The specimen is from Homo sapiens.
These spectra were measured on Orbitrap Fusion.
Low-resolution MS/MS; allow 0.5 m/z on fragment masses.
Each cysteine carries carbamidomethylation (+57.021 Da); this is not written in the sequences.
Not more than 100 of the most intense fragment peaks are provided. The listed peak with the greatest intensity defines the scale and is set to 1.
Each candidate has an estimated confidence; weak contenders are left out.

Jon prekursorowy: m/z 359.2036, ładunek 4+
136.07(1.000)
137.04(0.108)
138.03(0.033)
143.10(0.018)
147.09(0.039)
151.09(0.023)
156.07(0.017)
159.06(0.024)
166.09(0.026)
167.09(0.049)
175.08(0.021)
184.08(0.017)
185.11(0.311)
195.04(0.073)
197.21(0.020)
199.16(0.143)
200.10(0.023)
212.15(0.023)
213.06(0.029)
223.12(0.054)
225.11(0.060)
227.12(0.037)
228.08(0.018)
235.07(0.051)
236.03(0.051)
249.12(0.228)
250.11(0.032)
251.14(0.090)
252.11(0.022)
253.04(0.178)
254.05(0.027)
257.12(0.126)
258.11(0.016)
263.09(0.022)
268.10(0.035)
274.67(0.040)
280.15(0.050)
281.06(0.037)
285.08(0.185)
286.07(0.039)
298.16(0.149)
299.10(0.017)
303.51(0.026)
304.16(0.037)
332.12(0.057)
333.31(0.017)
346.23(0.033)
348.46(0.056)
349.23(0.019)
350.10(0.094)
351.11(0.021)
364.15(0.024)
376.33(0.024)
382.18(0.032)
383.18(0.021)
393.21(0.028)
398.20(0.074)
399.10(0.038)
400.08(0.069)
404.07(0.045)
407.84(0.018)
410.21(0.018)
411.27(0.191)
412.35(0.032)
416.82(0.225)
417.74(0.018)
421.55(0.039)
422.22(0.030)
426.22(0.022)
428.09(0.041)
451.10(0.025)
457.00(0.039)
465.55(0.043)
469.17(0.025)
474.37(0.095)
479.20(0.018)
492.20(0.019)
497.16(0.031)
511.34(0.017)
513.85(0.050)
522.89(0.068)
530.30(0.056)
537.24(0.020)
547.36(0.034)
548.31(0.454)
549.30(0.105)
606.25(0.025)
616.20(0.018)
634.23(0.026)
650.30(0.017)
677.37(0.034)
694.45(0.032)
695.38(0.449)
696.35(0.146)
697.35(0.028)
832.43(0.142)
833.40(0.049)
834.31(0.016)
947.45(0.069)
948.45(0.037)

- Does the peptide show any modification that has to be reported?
  Yes. On the peptide: a heavy SILAC label on R11.

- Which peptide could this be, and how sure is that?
  LLYPDHFHLLR[Label:13C(6)15N(4)] (prob. 99%)

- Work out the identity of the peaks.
  136.07 imm Y | 167.09 y1-H2O | 185.11 y1 | 199.16 a2 | 227.12 b2 | 280.15 y2-H2O | 298.16 y2 | 393.21 y3-H2O | 411.27 y3 | 412.35 y3 isotope | 416.82 y6++ | 474.37 y7++ | 530.30 y4-H2O | 548.31 y4 | 549.30 y4 isotope | 695.38 y5 | 696.35 y5 isotope | 832.43 y6 | 833.40 y6 isotope | 947.45 y7 | 948.45 y7 isotope

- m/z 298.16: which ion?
  Ion y2 is the peak at m/z 298.16: the last 2 residues (LR), charge 1+.

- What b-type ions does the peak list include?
  b2.